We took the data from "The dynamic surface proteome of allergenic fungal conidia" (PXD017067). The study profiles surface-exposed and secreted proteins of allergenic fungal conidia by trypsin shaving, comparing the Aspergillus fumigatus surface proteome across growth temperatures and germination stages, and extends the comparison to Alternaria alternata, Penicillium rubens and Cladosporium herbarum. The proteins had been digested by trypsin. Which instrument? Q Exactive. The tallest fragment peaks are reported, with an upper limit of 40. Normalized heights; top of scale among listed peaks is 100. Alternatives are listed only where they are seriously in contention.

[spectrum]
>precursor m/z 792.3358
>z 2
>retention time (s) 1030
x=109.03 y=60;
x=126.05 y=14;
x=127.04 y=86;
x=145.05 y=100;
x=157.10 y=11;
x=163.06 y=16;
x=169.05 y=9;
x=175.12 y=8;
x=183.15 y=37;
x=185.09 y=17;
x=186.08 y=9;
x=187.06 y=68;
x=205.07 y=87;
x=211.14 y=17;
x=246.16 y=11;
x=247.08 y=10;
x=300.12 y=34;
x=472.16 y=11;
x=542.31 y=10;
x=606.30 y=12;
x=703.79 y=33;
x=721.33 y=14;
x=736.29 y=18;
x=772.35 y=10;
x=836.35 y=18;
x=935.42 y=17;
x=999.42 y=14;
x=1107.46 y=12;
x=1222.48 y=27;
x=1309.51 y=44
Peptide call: LPSDGDYDDNVM[Oxidation]AR (98%)
PTMs: oxidation on M12 | Molecular formula: C64H98N18O27S | Calculated monoisotopic mass: 1582.6570 Da | Bonds covered: 7 of 13 | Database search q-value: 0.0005 | Source protein: FAD-linked oxidoreductase fmqD (fmqD, Q4WLW6) | Location: 50-63 | Order not shown by the fragments: L1-P2, S3-D6, N10-M12
Explained peaks:
y1: 175.12
a2: 183.15
b2: 211.14
y2: 246.16
y5-CH4SO: 542.31
y5: 606.30
y6: 721.33
y7-CH4SO: 772.35
y7: 836.35
y8-CH4SO: 935.42
y8: 999.42
y10-CH4SO: 1107.46